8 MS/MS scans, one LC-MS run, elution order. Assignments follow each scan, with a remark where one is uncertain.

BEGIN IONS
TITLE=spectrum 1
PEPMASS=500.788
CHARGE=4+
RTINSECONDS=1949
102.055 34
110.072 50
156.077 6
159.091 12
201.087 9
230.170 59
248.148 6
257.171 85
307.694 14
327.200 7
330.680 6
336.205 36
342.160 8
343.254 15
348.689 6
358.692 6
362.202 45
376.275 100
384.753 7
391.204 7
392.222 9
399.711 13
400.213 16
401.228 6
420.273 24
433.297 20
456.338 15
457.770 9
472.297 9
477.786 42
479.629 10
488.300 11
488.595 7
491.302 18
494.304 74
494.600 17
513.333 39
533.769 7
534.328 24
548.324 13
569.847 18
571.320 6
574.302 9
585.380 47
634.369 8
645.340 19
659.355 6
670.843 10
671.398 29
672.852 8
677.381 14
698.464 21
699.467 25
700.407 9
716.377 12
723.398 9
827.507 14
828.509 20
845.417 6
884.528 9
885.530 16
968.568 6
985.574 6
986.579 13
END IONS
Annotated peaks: none
Match: unknown

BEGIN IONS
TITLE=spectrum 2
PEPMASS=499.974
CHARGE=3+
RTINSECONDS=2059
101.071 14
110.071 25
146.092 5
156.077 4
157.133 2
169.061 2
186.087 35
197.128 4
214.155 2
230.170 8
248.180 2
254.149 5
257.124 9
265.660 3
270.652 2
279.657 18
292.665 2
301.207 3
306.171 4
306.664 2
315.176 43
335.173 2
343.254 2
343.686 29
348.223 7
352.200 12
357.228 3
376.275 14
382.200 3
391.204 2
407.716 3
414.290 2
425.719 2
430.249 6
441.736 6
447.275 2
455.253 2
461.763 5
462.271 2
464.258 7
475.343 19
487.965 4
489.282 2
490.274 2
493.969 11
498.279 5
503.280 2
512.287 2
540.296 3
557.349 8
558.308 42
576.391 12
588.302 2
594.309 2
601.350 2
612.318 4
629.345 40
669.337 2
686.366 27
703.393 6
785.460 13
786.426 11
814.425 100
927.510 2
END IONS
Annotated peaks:
m/z 110.071: imm(H)
m/z 475.343: y2
m/z 376.275: y1
m/z 785.460: b5
m/z 576.391: y3
m/z 493.969: precursor-18^3
m/z 230.170: tag ion
m/z 557.349: b3
m/z 348.223: y4-18^2
m/z 461.763: b6^2
m/z 357.228: y4^2
m/z 503.280: b7-18^2
m/z 512.287: b7^2
m/z 343.254: b1
Match: (tmt)-LVDLDHTVK(tmt), 0.99
Molecular formula: C62[13C]8H118N14[15N]2O19
Explained intensity: 21%
Backbone bonds with an ion: 6 of 8
Stretches of unproven order: V2-D3, L4-D5

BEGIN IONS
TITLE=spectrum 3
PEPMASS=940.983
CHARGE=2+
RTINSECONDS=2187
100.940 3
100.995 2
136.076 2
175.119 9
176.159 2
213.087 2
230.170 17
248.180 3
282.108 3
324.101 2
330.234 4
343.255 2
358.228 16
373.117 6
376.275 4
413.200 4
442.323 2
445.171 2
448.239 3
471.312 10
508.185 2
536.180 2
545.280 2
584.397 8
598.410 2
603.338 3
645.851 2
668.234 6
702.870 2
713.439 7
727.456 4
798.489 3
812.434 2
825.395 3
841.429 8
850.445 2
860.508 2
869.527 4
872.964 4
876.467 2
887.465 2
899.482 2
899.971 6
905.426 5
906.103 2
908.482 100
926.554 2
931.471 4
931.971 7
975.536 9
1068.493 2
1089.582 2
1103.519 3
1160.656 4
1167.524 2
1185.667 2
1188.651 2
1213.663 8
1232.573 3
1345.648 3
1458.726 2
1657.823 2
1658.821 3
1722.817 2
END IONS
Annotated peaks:
m/z 908.482: precursor-64^2
m/z 230.170: tag ion
m/z 358.228: b1
m/z 471.312: b2
m/z 175.119: y1
m/z 975.536: b6
m/z 841.429: y7-64
m/z 584.397: b3
m/z 713.439: b4
m/z 931.971: precursor-17^2
m/z 905.426: y7
m/z 931.471: precursor-18^2
m/z 330.234: a1
m/z 1160.656: a8
m/z 1232.573: y10-64
m/z 1103.519: y9-64
m/z 1345.648: y11-64
m/z 1458.726: y12-64
m/z 860.508: b5
m/z 1188.651: b8
m/z 1089.582: b7
m/z 1167.524: y9
m/z 545.280: y4
Match: (tmt)-QLLEFDNVM(ox)NQQR via the M+1 peak, 0.99
Molecular formula: C77[13C]4H131N22[15N]O26S
Explained intensity: 66%
Backbone bonds with an ion: 10 of 12
Source protein: Protein translocase subunit SecA (secA, A0A6P1ZP92)
Location: 597-609
Species: Oceanidesulfovibrio marinus
Stretches of unproven order: N10-Q12

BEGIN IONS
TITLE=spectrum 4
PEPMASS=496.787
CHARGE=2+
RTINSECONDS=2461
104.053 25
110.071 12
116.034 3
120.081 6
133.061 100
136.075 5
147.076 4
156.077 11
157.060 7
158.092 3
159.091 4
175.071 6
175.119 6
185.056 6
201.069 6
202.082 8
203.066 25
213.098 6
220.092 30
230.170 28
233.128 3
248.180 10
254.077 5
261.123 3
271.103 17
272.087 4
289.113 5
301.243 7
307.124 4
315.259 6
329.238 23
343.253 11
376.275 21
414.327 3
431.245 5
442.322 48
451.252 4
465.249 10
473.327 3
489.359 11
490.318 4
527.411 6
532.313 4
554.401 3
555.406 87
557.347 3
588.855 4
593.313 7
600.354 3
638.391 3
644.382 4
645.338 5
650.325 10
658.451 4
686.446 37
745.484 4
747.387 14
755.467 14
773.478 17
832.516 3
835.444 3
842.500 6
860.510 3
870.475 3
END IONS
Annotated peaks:
m/z 133.061: y1
m/z 555.406: b3
m/z 442.322: b2
m/z 686.446: b4
m/z 220.092: y2
m/z 230.170: tag ion
m/z 104.053: imm(M)
m/z 203.066: y2-17
m/z 329.238: b1
m/z 773.478: b5
m/z 755.467: b5-18
m/z 202.082: y2-18
m/z 301.243: a1
m/z 157.060: internal SS-18
m/z 527.411: a3
m/z 842.500: b6-18
m/z 175.071: internal SS
m/z 289.113: y3-18
m/z 658.451: a4
m/z 147.076: internal SS-28
m/z 307.124: y3
m/z 745.484: a5
m/z 860.510: b6
m/z 832.516: a6
m/z 414.327: a2
m/z 116.034: y1-17
Match: (tmt)-VLLMSSN, 0.99
Molecular formula: C40[13C]4H78N9[15N]O13S
Explained intensity: 67%
Backbone bonds with an ion: 6 of 6
Source protein: DNA-directed RNA polymerase subunit beta' (rpoC, A0A6P1ZI03)
Location: 488-494
Species: Oceanidesulfovibrio marinus
Stretches of unproven order: none

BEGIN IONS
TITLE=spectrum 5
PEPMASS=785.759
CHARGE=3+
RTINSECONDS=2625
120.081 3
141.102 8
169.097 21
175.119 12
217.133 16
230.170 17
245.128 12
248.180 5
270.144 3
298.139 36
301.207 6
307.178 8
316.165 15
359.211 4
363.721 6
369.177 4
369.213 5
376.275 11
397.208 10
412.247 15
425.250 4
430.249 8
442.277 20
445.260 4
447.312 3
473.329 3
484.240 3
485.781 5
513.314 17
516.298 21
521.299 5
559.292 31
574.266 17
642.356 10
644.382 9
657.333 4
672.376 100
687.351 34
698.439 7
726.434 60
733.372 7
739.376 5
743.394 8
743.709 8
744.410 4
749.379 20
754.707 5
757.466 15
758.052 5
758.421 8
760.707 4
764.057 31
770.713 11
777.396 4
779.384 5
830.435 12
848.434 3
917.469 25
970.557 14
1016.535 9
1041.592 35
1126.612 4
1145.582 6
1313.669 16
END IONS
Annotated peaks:
m/z 726.434: b5
m/z 298.139: internal PAE
m/z 1041.592: b8
m/z 917.469: y9
m/z 516.298: b3
m/z 442.277: y4
m/z 513.314: y5
m/z 230.170: tag ion
m/z 1313.669: y13
m/z 316.165: internal PFA
m/z 970.557: b7
m/z 830.435: y8
m/z 175.119: y1
m/z 397.208: internal PAEV
m/z 642.356: y6
m/z 1016.535: y10
m/z 698.439: a5
m/z 1145.582: y11
m/z 425.250: y4-17
m/z 445.260: b2
m/z 369.177: internal APAE
m/z 657.333: y13^2
m/z 484.240: internal PAEVS
m/z 120.081: imm(F)
Match: (tmt)-SQAPLPFAPAEVSSTEAPAVR via the M+1 peak, 0.99
Molecular formula: C102[13C]4H169N26[15N]O33
Explained intensity: 43%
Backbone bonds with an ion: 13 of 20
Source protein: DNA mismatch repair protein MutL (mutL, A0ABX6NL73)
Location: 420-440
Species: Oceanidesulfovibrio marinus
Stretches of unproven order: S1-Q2, P4-L5, P6-F7, P9-A10, S14-T15, P18-V20

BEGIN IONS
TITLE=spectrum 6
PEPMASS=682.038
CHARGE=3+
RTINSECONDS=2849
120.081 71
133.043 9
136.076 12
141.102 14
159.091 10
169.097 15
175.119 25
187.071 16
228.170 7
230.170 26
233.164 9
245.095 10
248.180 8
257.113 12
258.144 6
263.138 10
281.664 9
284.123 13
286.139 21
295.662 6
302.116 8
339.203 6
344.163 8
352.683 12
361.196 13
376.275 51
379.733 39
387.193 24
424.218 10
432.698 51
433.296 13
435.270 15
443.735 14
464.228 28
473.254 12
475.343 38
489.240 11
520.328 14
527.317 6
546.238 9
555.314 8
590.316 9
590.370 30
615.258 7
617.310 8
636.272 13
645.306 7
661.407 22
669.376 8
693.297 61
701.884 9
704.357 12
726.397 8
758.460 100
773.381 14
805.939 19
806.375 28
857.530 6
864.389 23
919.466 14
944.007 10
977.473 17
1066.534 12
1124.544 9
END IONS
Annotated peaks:
m/z 758.460: y5
m/z 120.081: imm(F)
m/z 376.275: y1
m/z 379.733: y5^2
m/z 475.343: y2
m/z 590.370: y3
m/z 230.170: tag ion
m/z 661.407: y4
m/z 286.139: b3
m/z 187.071: b2
m/z 284.123: internal PAD
m/z 424.218: b5-18
m/z 701.884: y11^2
m/z 546.238: internal PFGPM(ox)
m/z 302.116: internal GPM(ox)
m/z 555.314: b6
m/z 344.163: internal PM(ox)V
m/z 645.306: internal PFGPM(ox)V
m/z 857.530: y6
m/z 258.144: a3
m/z 527.317: a6
Match: EGVVGLSPFGPM(ox)VPADVK(tmt), 0.95
Molecular formula: C90[13C]4H151N20[15N]O27S
Explained intensity: 44%
Backbone bonds with an ion: 10 of 17
Source protein: BMP family ABC transporter substrate-binding protein (DQK91_01575, A0A6P1ZQ49)
Location: 282-299
Species: Oceanidesulfovibrio marinus
Stretches of unproven order: E1-G2, V4-L6, P8-M12

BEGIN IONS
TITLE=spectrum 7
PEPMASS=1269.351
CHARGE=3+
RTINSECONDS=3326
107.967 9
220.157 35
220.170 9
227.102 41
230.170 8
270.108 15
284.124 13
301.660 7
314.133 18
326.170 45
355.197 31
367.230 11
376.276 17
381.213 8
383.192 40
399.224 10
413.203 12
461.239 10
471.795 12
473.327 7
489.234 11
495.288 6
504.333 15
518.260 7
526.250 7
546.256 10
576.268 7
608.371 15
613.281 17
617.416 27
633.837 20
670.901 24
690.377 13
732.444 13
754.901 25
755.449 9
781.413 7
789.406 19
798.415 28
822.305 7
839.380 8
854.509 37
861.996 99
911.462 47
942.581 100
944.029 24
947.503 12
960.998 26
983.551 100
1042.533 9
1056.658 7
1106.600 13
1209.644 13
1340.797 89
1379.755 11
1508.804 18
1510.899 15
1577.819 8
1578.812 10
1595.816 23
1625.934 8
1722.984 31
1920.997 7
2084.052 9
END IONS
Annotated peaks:
m/z 983.551: b6
m/z 942.581: y6
m/z 861.996: y14^2
m/z 1340.797: y10
m/z 911.462: b14^2
m/z 326.170: internal VEP
m/z 227.102: internal EP
m/z 383.192: internal PN(deam)GI
m/z 854.509: b5
m/z 1722.984: y14
m/z 798.415: b12^2
m/z 617.416: y3
m/z 960.998: b15^2
m/z 754.901: b11^2
m/z 670.901: y10^2
m/z 1595.816: b12
m/z 633.837: b9^2
m/z 789.406: b12-18^2
m/z 1508.804: b11
m/z 314.133: internal ESP
m/z 613.281: internal PEGLES
m/z 376.276: y1
m/z 1510.899: y12
m/z 270.108: internal PN(deam)G
m/z 504.333: y2
m/z 608.371: b3
m/z 690.377: b10^2
m/z 1209.644: b8
m/z 284.124: internal PEG
m/z 732.444: y4
m/z 471.795: y6^2
m/z 413.203: internal SPEV
m/z 367.230: b1
m/z 489.234: internal PEVY
m/z 1379.755: b10
m/z 399.224: internal IPTS
m/z 1578.812: b12-17
m/z 1042.533: b16^2
m/z 2084.052: b16
m/z 1577.819: b12-18
m/z 230.170: tag ion
m/z 1625.934: y13
m/z 526.250: internal PEGLE
m/z 1920.997: b15
m/z 495.288: b2
Match: (tmt)-HQLFVEPEGLESPEVYPN(deam)GIPTSLPLDIQK(tmt), 0.90
Molecular formula: C169[13C]8H275N37[15N]2O53
Explained intensity: 84%
Backbone bonds with an ion: 21 of 29
Source protein: tRNA uridine 5-carboxymethylaminomethyl modification enzyme MnmG (mnmG, A0ABX6NBS9)
Location: 294-323
Species: Oceanidesulfovibrio marinus
Stretches of unproven order: F4-V5, P7-E8, P13-E14, G19-I20, P21-L24, P25-L26

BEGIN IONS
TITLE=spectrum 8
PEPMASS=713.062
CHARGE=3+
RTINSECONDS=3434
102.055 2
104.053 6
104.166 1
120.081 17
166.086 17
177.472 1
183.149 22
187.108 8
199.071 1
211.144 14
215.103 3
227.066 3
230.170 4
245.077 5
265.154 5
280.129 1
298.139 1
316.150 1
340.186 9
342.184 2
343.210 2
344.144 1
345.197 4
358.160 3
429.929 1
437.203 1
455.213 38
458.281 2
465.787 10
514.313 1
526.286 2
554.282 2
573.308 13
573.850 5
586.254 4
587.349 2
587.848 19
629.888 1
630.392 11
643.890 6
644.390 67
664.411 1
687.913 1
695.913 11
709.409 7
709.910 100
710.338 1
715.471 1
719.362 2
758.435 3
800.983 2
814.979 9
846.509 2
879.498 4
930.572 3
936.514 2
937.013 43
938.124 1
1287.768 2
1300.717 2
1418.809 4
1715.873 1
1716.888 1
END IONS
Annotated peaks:
m/z 709.910: b8^2
m/z 644.390: b7^2
m/z 937.013: b12^2
m/z 455.213: internal PIED
m/z 183.149: internal PI-28
m/z 587.848: b6^2
m/z 166.086: y1
m/z 120.081: imm(F)
m/z 211.144: internal PI
m/z 573.308: b3
m/z 465.787: b4^2
m/z 814.979: b10^2
m/z 340.186: internal PIE
m/z 187.108: internal DV-28
m/z 104.053: imm(M)
m/z 245.077: internal ED
m/z 265.154: y2
m/z 1418.809: b8
m/z 230.170: tag ion
m/z 345.197: b1
m/z 879.498: b11^2
m/z 758.435: b9^2
m/z 227.066: internal ED-18
m/z 215.103: internal DV
m/z 930.572: b4
m/z 358.160: internal IED
m/z 554.282: internal PIEDV
m/z 1287.768: b7
m/z 342.184: internal LMP
m/z 458.281: b2
m/z 719.362: y6
m/z 102.055: imm(E)
m/z 715.471: internal K(tmt)PFL
m/z 514.313: b5^2
m/z 344.144: internal EDV
Match: (tmt)-DIDK(tmt)PFLMPIEDVF, 0.99
Molecular formula: C95[13C]8H159N17[15N]2O27S
Explained intensity: 86%
Backbone bonds with an ion: 13 of 13
Source protein: Elongation factor Tu (tuf, A0ABX6NCX7)
Location: 209-222
Species: Oceanidesulfovibrio marinus
Stretches of unproven order: none

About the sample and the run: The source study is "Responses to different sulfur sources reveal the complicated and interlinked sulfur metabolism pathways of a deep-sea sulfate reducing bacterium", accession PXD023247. The sample under study is from Oceanidesulfovibrio marinus. Recorded for this sample: run type: fraction series; strain: CS1; material: cells. Enzyme used for proteolysis: trypsin. Acquisition details: instrument Q Exactive Plus, fragmentation HCD.